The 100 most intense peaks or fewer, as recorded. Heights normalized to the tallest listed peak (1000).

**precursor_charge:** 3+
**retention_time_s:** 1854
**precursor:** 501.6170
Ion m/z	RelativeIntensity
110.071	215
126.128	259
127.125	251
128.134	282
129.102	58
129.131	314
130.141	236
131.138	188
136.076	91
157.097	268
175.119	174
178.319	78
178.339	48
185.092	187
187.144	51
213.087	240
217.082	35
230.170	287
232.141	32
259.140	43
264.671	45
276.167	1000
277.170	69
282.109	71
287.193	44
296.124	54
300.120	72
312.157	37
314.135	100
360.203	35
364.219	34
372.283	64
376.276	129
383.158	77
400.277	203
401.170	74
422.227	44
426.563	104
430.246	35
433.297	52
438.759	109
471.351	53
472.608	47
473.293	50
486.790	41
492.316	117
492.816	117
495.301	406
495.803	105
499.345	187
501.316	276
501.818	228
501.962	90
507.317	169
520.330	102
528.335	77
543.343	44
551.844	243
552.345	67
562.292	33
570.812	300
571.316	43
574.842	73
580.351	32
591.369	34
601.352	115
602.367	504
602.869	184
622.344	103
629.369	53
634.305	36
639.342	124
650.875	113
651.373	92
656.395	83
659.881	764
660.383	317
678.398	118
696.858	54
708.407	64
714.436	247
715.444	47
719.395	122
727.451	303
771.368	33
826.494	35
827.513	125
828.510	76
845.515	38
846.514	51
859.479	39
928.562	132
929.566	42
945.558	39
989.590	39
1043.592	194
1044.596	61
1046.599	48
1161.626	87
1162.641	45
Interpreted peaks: {"126.128": "reporter ion", "127.125": "reporter ion", "128.134": "reporter ion", "129.131": "reporter ion", "130.141": "reporter ion", "131.138": "reporter ion", "157.097": "a2", "175.119": "y1", "185.092": "b2", "213.087": "int PD", "217.082": "int DT", "230.170": "intact tag", "259.140": "y2-17", "276.167": "y2", "277.170": "y2+i", "282.109": "b3-18", "296.124": "int PDT-18", "300.120": "b3", "314.135": "int PDT", "383.158": "b4-18", "401.170": "b4", "430.246": "y5-17^2", "438.759": "y5^2", "472.608": "y10^3", "473.293": "int K[+229.1629]D", "486.790": "y6-17^2", "495.301": "y6^2", "495.803": "y6^2+i", "551.844": "y7^2", "552.345": "y7^2+i", "601.352": "int QK[+229.1629]D", "602.367": "y8^2", "602.869": "y8^2+i", "650.875": "y9-18^2", "651.373": "y9-18^2+i", "659.881": "y9^2", "660.383": "y9^2+i", "708.407": "y10^2", "714.436": "int LQK[+229.1629]D", "715.444": "int LQK[+229.1629]D+i", "859.479": "y5-17", "989.590": "y6"}
Likeliest peptide: SPDTILQK[+229.1629]DTR (prob. 0.99)
Molecular formula: C61[13C]4H112N17[15N]O22
Calculated monoisotopic mass: 1501.8303 Da
Precursor error: -0.8 ppm
Intensity explained: 60%
Bond coverage: 8 of 10
Protein: Eukaryotic translation initiation factor 2 subunit 2 (EIF2S2, P20042)
Neutral mass: 1501.829 Da

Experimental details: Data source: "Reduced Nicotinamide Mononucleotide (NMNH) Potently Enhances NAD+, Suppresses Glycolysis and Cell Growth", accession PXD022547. Species sampled: Homo sapiens. Sample conditions: material: cultured cells. The proteins were cleaved with trypsin. Measured on Orbitrap Fusion Lumos (HCD).